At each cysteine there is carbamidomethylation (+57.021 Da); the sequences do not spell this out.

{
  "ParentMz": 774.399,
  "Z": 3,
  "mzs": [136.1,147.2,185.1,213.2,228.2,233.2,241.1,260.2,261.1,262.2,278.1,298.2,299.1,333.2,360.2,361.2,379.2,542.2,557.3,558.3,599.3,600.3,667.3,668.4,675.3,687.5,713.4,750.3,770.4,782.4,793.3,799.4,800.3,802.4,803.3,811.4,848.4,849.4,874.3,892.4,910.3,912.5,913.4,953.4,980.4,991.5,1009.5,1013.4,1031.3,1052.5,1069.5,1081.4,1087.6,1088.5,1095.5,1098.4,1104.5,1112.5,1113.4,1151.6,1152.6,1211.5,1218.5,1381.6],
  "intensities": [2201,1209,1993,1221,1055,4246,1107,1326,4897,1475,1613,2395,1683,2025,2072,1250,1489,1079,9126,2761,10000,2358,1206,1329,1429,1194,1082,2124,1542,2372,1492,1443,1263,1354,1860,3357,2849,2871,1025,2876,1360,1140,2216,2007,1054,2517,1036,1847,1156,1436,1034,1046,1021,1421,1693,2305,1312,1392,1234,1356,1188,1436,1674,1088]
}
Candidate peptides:
1) LFVLNSPSNPTGM[+15.9949]VYQPAEIK, confident, 99%
Calculated mass: 2320.1773 Da
Intensity explained: 32%
Cleavages seen: 10 of 20
Source protein: Aminotransferase (Tery_0293, Q119Q1)
Species: Trichodesmium erythraeum
Stretches of unproven order: L4-N9, G12-V14, Y15-Q16, P17-E19
Peaks accounted for: Y immonium (136.1); y(1) (147.2); a(2) (233.2); y(2) (260.2); b(2) (261.1); b(3) (360.2); y(5) (557.3); y(5) 13C (558.3); y(6)-NH3 (668.4); y(12)++ (675.3); y(7) (848.4); y(19)++ or b(19)++ (1031.3); b(10) (1069.5); b(20)++ (1088.5); y(20)++ (1104.5); y(10) (1151.6); y(10) 13C (1152.6)

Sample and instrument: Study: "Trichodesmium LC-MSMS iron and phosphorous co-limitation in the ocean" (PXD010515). Derived from Trichodesmium erythraeum IMS101. The peptides come from proteins digested with trypsin. Acquisition instrument: Orbitrap Fusion. Low-resolution MS/MS; allow 0.5 m/z on fragment masses.